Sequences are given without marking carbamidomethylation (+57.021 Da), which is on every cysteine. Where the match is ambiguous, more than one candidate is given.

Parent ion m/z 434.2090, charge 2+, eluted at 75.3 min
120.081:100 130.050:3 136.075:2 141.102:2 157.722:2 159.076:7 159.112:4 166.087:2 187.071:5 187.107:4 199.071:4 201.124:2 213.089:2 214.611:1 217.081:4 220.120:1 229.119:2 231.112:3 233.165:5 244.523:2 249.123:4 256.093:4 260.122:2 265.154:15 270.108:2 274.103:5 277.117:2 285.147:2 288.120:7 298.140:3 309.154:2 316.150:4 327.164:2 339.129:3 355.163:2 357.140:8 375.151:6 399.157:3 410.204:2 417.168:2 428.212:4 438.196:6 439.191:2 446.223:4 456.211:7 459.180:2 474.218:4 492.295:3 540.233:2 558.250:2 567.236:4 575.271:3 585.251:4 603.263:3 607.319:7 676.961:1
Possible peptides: {"TGESVEFV": "95%"}
PTMs: none | Mass error: +1.5 ppm | Share of listed intensity explained: 74% | Cleavages seen: 5 of 7 | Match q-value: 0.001 | From protein: Complement factor H (CFH, P08603) | Protein positions: 1193-1200 | Observed mass: 866.403 Da | Cleavage: one end was not made by the enzyme
Assignments:
120.081 100 imm F
130.050 3 ?
136.075 2 ?
141.102 2 ?
157.722 2 ?
159.076 7 b2
159.112 4 internal SV-CO
166.087 2 ?
187.071 5 internal GE
187.107 4 internal SV
199.071 4 internal ES-H2O
201.124 2 internal VE-CO
213.089 2 ?
214.611 1 ?
217.081 4 internal ES
220.120 1 ?
229.119 2 internal VE
231.112 3 ?
233.165 5 ?
244.523 2 ?
249.123 4 internal EF-CO
256.093 4 internal GES-H2O
260.122 2 a3
265.154 15 y2
270.108 2 b3-H2O
274.103 5 internal GES
277.117 2 internal EF
285.147 2 ?
288.120 7 b3
298.140 3 internal ESV-H2O
309.154 2 ?
316.150 4 internal ESV
327.164 2 ?
339.129 3 ?
355.163 2 ?
357.140 8 b4-H2O
375.151 6 b4
399.157 3 ?
410.204 2 ?
417.168 2 ?
428.212 4 ?
438.196 6 ?
439.191 2 ?
446.223 4 a5
456.211 7 b5-H2O
459.180 2 ?
474.218 4 b5
492.295 3 ?
540.233 2 ?
558.250 2 ?
567.236 4 ?
575.271 3 a6
585.251 4 b6-H2O
603.263 3 b6
607.319 7 ?
676.961 1 ?

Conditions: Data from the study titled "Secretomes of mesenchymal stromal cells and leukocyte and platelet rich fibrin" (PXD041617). The sample derives from Homo sapiens. Recorded for this sample: material: L-PRF conditioned medium; extract: conditioned medium, 3 kDa ultrafiltration. Peptides were produced with trypsin as the protease. Fragment spectra were generated by HCD and measured on LTQ Orbitrap Elite.